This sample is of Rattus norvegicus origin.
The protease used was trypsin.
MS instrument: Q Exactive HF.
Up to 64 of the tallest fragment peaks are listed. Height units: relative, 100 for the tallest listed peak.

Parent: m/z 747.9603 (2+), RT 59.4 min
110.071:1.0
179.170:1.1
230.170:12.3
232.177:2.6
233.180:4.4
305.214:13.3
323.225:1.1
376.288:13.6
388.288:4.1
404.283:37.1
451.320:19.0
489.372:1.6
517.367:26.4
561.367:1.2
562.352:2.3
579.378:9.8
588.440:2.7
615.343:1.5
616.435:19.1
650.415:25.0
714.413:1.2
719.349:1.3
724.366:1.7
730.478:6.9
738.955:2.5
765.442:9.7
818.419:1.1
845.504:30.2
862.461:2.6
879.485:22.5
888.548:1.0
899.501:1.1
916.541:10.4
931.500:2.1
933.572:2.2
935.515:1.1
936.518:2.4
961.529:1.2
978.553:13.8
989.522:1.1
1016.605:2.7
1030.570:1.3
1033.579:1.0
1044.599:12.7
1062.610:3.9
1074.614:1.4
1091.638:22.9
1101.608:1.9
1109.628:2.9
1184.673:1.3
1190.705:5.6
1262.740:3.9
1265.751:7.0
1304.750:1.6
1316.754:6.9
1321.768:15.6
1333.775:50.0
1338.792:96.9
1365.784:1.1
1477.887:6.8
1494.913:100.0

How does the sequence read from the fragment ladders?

Precursor at m/z 747.9603 and 2+, hence neutral mass 1493.906 Da.

y fragments, read from the C-terminus, starting with one water and one proton (19.018):
y1 451.320: +432.302 = K(+304.21)
y2 579.378: +128.058 = Q
y3 650.415: +71.037 = A
y4 765.442: +115.027 = D
y5 879.485: +114.043 = N
y6 978.553: +99.068 = V
y7 1091.638: +113.085 = L/I
What is left from the last y ion to MH+: 403.28 = V with the terminal +304.21

The b ladder begins at 1.007 (a proton) and is read from the N-terminus:
b1 404.283: +403.276 = V with the terminal +304.21
b2 517.367: +113.084 = L/I
b3 616.435: +99.068 = V
b4 730.478: +114.043 = N
b5 845.504: +115.026 = D
b6 916.541: +71.037 = A
b7 1044.599: +128.058 = Q
Last b ion to MH+ minus water: 432.30 = K(+304.21)

[TMTpro]-VLVNDAQK[TMTpro], calculated mass 1493.906 Da, is the peptide that was matched. Telling L from I takes more than these masses.

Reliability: high
Ions assigned: tag ion = 305.21, a1 = 376.29, b1 = 404.28, y1 = 451.32, a2 = 489.37, b2 = 517.37, y2-H2O = 561.37, y2-NH3 = 562.35, y2 = 579.38, a3 = 588.44, b3 = 616.44, y3 = 650.42, b4 = 730.48, prec-H2O^2 = 738.96, y4 = 765.44, b5 = 845.50, y5-NH3 = 862.46, y5 = 879.49, a6 = 888.55, b6 = 916.54, y6-NH3 = 961.53, y6 = 978.55, a7 = 1016.61, b7 = 1044.60, y7-NH3 = 1074.61, y7 = 1091.64, prec = 1494.91